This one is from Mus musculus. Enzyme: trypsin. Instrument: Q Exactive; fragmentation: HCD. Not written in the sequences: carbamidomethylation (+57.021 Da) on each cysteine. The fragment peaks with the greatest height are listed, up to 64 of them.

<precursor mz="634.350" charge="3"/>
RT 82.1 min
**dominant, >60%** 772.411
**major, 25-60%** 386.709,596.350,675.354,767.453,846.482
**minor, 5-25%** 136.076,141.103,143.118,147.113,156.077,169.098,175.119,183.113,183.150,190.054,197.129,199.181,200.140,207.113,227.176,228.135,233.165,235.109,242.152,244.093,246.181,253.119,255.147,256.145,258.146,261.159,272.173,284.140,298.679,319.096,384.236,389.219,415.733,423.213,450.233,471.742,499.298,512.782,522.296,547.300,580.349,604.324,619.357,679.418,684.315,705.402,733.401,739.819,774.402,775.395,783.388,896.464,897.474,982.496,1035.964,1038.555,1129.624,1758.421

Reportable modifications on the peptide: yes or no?
Modifications to report: none.

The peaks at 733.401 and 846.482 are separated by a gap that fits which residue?
The spacing comes out at 113.081. That corresponds to leucine or isoleucine (L/I), residue mass 113.084.

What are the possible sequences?
- LNPHTGLLPWPAGFQPR: 0.99

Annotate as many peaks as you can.
y(1)+ = 175.119 | a(2)+ = 200.140 | b(2)+ = 228.135 | y(2)-NH3+ = 255.147 | y(2)+ = 272.173 | y(7)++ = 386.709 | y(4)+ = 547.300 | y(5)+ = 604.324 | int. PHTGLL = 619.357 | y(6)+ = 675.354 | a(7)+ = 705.402 | b(7)+ = 733.401 | y(7)+ = 772.411 | b(8)+ = 846.482 | b(10)+ = 1129.624

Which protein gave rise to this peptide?
Lethal(2) giant larvae protein homolog 1 (Llgl1, Q80Y17), residues 573 to 589.

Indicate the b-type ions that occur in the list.
b2, b7, b8 and b10.